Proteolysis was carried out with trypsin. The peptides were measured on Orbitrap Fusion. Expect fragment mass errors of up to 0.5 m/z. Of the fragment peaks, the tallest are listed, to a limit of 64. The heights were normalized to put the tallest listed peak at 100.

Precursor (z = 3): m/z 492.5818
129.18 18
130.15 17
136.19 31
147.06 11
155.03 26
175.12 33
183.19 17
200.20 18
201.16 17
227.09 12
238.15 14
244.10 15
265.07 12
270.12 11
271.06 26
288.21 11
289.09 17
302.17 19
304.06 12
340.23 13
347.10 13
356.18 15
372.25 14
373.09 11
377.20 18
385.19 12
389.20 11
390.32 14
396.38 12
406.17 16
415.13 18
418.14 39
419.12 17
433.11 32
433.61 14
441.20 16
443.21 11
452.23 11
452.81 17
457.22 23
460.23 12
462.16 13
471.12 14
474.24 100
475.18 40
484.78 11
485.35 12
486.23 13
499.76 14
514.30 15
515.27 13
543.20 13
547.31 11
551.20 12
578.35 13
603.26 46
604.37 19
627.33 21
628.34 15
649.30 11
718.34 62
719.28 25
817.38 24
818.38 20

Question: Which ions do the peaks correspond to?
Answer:
ion	m/z
y1	175.12
y3	377.20
y4	474.24
y5	603.26
y6	718.34
y7	817.38
b3	200.20
b4	271.06
b4^2+	136.19
b5	418.14
y2-17	289.09
y4-17	457.22
y4 isotope	475.18
y5 isotope	604.37
y6 isotope	719.28

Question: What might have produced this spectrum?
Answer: AGAAFIQVDEPAMR (prob. 99%)

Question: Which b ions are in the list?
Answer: b3, b4 and b5.

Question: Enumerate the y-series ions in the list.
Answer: y1, y3, y4, y5, y6 and y7.

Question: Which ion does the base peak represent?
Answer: That's y4 at m/z 474.24, in other words the last 4 residues (PAMR), charge 1+.

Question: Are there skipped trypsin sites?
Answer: Count: 0.